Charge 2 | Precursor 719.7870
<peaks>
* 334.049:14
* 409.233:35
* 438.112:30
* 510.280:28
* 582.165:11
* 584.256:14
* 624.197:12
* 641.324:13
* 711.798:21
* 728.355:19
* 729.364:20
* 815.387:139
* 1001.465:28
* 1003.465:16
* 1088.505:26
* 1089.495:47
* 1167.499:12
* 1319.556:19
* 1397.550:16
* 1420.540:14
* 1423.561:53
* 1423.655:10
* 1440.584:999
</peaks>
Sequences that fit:
1) C[Cysteinyl]QSWSSMTPHR (confidence 85%)
Modified residues: cysteinylation on C1
Chemical formula: C57H87N19O19S3
Calculated mass: 1437.5588 Da
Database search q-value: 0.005
Neutral mass: 1437.559 Da
Identified fragments:
<peaks>
* 334.049:14 "b2-NH3"
* 409.233:35 "y3"
* 438.112:30 "b3"
* 510.280:28 "y4"
* 582.165:11 "unassigned"
* 584.256:14 "unassigned"
* 624.197:12 "b4"
* 641.324:13 "y5"
* 711.798:21 "unassigned"
* 728.355:19 "y6"
* 729.364:20 "unassigned"
* 815.387:139 "y7"
* 1001.465:28 "y8"
* 1003.465:16 "unassigned"
* 1088.505:26 "y9"
* 1089.495:47 "unassigned"
* 1167.499:12 "unassigned"
* 1319.556:19 "unassigned"
* 1397.550:16 "unassigned"
* 1420.540:14 "unassigned"
* 1423.561:53 "unassigned"
* 1423.655:10 "unassigned"
* 1440.584:999 "unassigned"
</peaks>

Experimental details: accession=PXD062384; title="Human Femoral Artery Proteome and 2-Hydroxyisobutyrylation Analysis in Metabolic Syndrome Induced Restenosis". Species of origin: Homo sapiens. The proteins underwent trypsin digestion. The peptides were measured on timsTOF Pro. Fragment peaks have been charge-reduced to 1+ wherever their charge could be determined.